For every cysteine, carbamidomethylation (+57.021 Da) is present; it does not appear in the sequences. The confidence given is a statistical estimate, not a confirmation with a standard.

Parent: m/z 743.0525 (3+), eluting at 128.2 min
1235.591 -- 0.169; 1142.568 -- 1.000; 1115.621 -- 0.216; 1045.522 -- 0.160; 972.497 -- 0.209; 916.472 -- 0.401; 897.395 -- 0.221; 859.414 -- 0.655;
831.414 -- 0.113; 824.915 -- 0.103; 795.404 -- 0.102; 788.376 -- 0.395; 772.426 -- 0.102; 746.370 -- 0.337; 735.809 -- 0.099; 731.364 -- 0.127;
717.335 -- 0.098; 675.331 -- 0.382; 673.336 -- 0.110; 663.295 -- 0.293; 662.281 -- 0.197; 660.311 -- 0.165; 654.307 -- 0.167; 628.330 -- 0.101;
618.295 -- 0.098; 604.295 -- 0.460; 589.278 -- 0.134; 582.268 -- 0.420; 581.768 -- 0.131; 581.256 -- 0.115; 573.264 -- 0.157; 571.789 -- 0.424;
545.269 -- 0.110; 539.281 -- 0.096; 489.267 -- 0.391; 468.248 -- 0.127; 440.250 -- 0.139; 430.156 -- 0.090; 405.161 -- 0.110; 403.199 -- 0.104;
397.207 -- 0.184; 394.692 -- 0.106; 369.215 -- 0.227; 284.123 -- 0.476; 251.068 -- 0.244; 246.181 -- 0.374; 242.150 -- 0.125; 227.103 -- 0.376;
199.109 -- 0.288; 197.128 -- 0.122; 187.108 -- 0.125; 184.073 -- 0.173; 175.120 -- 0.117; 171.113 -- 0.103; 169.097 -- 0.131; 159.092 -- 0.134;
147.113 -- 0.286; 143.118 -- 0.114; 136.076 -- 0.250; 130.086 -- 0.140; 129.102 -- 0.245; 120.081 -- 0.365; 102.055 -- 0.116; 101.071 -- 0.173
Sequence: WAM[+15.9949]LAAAGAIIPEGLAAN[+0.9840]GADVK, probability 0.80 or W[+15.9949]AMLAAAGAIIPEGLAAN[+0.9840]GADVK, probability 0.15
The doubt is over which residue is modified.
Taxon: Chlorella vulgaris; Precursor neutral mass: 2226.136 Da
Ions assigned, assuming the first:
  102.06 imm. E
  129.10 y1-H2O
  130.09 y1-NH3
  143.12 int. GL-CO
  147.11 y1
  159.09 imm. W
  171.11 int. GL
  199.11 int. PE-CO
  227.10 int. PE
  242.15 int. GAI
  246.18 y2
  284.12 int. PEG
  397.21 int. IPEG
  403.20 int. AM[+15.9949]LA
  405.16 b3
  468.25 int. PEGLA
  489.27 y5
  539.28 int. PEGLAA
  571.79 y12^2+
  589.28 b5
  604.30 y6
  628.33 y13^2+
  660.31 b6
  675.33 y7
  746.37 y8
  788.38 b8
  831.41 a9
  859.41 b9
  916.47 y10
  972.50 b10
  1045.52 y11
  1142.57 y12

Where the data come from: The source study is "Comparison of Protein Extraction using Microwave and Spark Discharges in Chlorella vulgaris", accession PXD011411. The sample was prepared from Chlorella vulgaris. Conditions of this sample: material: whole cells; treatment: spark discharge; extract: pellet; time: directly processed. The digest was prepared with trypsin. Spectra were recorded on Q Exactive using HCD fragmentation.